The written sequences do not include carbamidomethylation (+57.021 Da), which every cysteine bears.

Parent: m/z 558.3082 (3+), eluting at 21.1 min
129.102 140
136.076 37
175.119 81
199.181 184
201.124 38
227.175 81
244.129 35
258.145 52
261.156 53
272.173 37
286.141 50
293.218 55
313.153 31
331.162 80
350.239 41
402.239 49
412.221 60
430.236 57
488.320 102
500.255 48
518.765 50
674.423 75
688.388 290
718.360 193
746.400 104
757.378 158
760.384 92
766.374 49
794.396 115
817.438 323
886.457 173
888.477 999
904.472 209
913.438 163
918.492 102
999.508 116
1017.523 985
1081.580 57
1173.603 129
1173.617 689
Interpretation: ILSSVGVEAEAEKVNK - 99%
Mods: none
Share of listed intensity explained: 67%
Cleavages seen: 8 of 15
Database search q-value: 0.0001
Species: Chlamydomonas reinhardtii
Residues whose order the peaks leave open: S3-V5, G6-V7, A11-E12, K13-V14, N15-K16
Interpreted peaks:
y1-H2O 129.10
a2 199.18
int(LS) 201.12
b2 227.18
y2-NH3 244.13
int(EK) 258.15
y2 261.16
int(GVE) 286.14
int(SSVG) 331.16
y4 488.32
y9-H2O++ 500.26
y6 688.39
y7 817.44
y8 888.48
y9-H2O 999.51
y9 1017.52
y11 1173.62

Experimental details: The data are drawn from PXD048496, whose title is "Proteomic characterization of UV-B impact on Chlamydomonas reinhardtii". The analysed material came from Chlamydomonas reinhardtii. Sample conditions: material: cells, membrane-enriched pellet; treatment: control (UV-B blocked); time: 16 h; medium: High Salt Medium. Protease used: trypsin. What were the spectra measured on? Q Exactive HF.